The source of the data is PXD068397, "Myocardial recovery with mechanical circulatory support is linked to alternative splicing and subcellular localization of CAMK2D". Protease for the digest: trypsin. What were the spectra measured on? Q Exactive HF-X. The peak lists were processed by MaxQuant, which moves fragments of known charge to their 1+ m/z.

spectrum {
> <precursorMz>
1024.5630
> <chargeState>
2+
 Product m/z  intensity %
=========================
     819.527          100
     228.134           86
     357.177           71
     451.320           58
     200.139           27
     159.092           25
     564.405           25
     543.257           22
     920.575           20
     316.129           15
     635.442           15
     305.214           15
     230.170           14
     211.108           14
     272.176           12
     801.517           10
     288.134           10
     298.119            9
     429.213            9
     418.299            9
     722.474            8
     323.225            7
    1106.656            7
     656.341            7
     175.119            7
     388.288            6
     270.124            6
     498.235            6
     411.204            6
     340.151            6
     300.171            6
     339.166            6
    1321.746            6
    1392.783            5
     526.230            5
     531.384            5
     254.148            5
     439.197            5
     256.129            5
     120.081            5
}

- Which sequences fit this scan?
    NLEWIAGGTWTPSALK[+304.2071] (secure, 99%)

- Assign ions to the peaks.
  451.320 -> y1, 564.405 -> y2, 635.442 -> y3, 722.474 -> y4, 819.527 -> y5, 920.575 -> y6, 1106.656 -> y7, 1321.746 -> y10, 1392.783 -> y11, 228.134 -> b2, 357.177 -> b3, 543.257 -> b4, 656.341 -> b5, 801.517 -> y5-H2O, 211.108 -> b2-NH3, 339.166 -> b3-H2O, 340.151 -> b3-NH3, 526.230 -> b4-NH3, 200.139 -> a2, 256.129 -> int(PSA), 270.124 -> int(TW-H2O), 272.176 -> int(WI-CO), 288.134 -> int(TW), 298.119 -> int(EW-H2O), 300.171 -> int(WI), 316.129 -> int(EW), 411.204 -> int(LEW-H2O), 429.213 -> int(LEW), 159.092 -> imm(W), 305.214 -> intact tag

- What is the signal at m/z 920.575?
  m/z 920.575, ion y6, the last 6 residues (TPSALK), charge 1+.

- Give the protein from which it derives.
  Collagen alpha-2(VI) chain (COL6A2, P12110), residues 693 to 708.

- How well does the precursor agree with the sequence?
  Theory gives m/z 1024.5604; the error is then +2.5 ppm.

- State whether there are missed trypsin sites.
  It has none.